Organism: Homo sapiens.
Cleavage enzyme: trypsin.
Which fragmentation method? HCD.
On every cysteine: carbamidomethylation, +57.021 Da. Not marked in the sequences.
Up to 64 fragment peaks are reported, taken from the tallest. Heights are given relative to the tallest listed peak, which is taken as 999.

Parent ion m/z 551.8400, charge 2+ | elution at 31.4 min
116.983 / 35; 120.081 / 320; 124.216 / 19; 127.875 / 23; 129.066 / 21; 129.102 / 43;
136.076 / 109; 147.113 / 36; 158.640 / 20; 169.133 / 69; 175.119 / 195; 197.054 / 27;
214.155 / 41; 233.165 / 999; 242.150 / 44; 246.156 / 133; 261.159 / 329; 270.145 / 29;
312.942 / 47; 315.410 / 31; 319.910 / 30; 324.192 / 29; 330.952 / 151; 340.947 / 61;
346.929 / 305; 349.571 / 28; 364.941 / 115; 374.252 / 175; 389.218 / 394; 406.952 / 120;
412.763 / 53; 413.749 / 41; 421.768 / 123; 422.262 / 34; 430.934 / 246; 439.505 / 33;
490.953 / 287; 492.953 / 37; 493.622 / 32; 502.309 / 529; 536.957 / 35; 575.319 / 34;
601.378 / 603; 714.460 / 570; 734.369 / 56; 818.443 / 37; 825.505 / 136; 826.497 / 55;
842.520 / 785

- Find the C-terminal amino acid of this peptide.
  R = arginine.

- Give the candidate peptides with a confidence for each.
  * FIQLVQKAR (confidence 99%)

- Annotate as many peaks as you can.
  120.081 (Imm-F); 175.119 (y1); 214.155 (int(IQ-CO)); 233.165 (a2); 242.150 (int(IQ)); 246.156 (y2); 261.159 (b2); 374.252 (y3); 389.218 (b3); 421.768 (y7^2); 502.309 (b4); 601.378 (b5); 714.460 (y6); 825.505 (y7-NH3); 842.520 (y7)

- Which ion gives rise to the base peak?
  The peak at m/z 233.165 comes from a2, that is, the first 2 residues (FI), charge 1+, minus CO.

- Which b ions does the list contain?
  b2, b3, b4 and b5.

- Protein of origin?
  E3 ubiquitin-protein ligase HECTD3 (HECTD3, Q5T447), residues 699 to 707.

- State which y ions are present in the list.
  y1, y2, y3, y6 and y7.